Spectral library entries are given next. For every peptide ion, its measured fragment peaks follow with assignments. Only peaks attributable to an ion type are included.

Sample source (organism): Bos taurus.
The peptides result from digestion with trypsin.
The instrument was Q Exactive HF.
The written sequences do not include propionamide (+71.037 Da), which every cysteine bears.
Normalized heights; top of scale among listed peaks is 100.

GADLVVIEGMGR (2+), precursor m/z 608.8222
84.0449 <17> "immonium E-H2O"
86.0969 <100> "immonium L/I"
101.0714 <16> "a2"
102.0553 <5> "immonium E"
129.0662 <4> "b2"
175.1191 <21> "y1"
244.0936 <15> "b3"
329.1832 <14> "a4"
357.1768 <10> "b4"
420.2001 <9> "y4"
456.2460 <7> "b5"
549.2472 <7> "y5"
662.3299 <12> "y6"
761.3965 <32> "y7"
860.4637 <22> "y8"
Reliability: 99%

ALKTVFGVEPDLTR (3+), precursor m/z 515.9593
120.0806 <25> "immonium F"
157.1337 <21> "a2"
175.1184 <22> "y1"
185.1287 <9> "b2"
276.1676 <10> "y2"
301.1661 <36> "y5++"
389.2514 <25> "y3"
504.2740 <20> "y4"
601.3284 <100> "y5"
699.4159 <9> "b7-H2O"
712.3682 <9> "y6-H2O"
717.4219 <25> "b7"
730.3668 <18> "y6"
816.4973 <10> "b8"
Reliability: 99%

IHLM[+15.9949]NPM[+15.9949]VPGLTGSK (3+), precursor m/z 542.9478
129.1022 <60> "y1-H2O"
130.0862 <26> "y1-NH3"
147.1123 <46> "y1"
251.1485 <16> "b2"
330.1902 <25> "y7++"
361.6867 <38> "b6++"
392.2166 <13> "y4"
453.2369 <10> "y9++"
488.2636 <14> "y5-NH3"
511.2722 <12> "b4"
513.2693 <9> "internal PGLTGS"
562.3145 <17> "y6"
625.3143 <85> "b5"
659.3727 <100> "y7"
758.4440 <21> "y8"
869.3934 <13> "b7"
Reliability: 99%

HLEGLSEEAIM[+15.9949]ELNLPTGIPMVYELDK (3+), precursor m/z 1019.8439
223.1553 <9> "a2"
228.1340 <7> "internal LN"
238.1187 <7> "internal PTG-H2O"
251.1503 <16> "b2"
256.1291 <12> "internal PTG"
262.1397 <6> "y2"
277.0853 <19> "internal M[+15.9949]E"
328.1684 <5> "internal PMV"
341.2184 <26> "internal LNL"
362.1808 <7> "b3-H2O"
369.2133 <19> "internal LPTG"
375.2242 <5> "y3"
390.1694 <10> "internal IM[+15.9949]E"
483.7305 <10> "b9++"
497.7492 <5> "y8++"
504.2083 <6> "internal M[+15.9949]ELN"
504.2684 <6> "y4"
540.2709 <12> "b10++"
550.2978 <13> "b5"
613.7898 <11> "b11++"
620.2738 <6> "internal PMVYE"
667.3295 <18> "y5"
678.3087 <11> "b12++"
681.8514 <11> "y12++"
848.4118 <38> "b15++"
895.4130 <16> "b8"
966.4513 <42> "b9"
994.4904 <89> "y8"
1061.5240 <7> "b10-H2O"
1079.5359 <64> "b10"
1164.5964 <13> "y10"
1226.5682 <12> "b11"
1265.6440 <7> "y11"
1344.6936 <7> "y12-H2O"
1355.6184 <14> "b12"
1362.6970 <100> "y12"
1468.7053 <7> "b13"
1475.7876 <6> "y13"
1582.7417 <10> "b14"
1589.8235 <8> "y14"
1631.8231 <6> "b15-CH4SO"
1695.8245 <17> "b15"
Reliability: 99%

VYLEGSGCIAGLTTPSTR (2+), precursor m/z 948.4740
235.1450 <43> "a2"
263.1396 <54> "b2"
460.2521 <56> "y4"
561.3024 <22> "y5"
662.3467 <31> "y6"
832.4527 <72> "y8"
903.4940 <100> "y9"
1016.5659 <24> "y10"
1247.6614 <33> "y12"
1391.6888 <51> "y14"
Reliability: 90%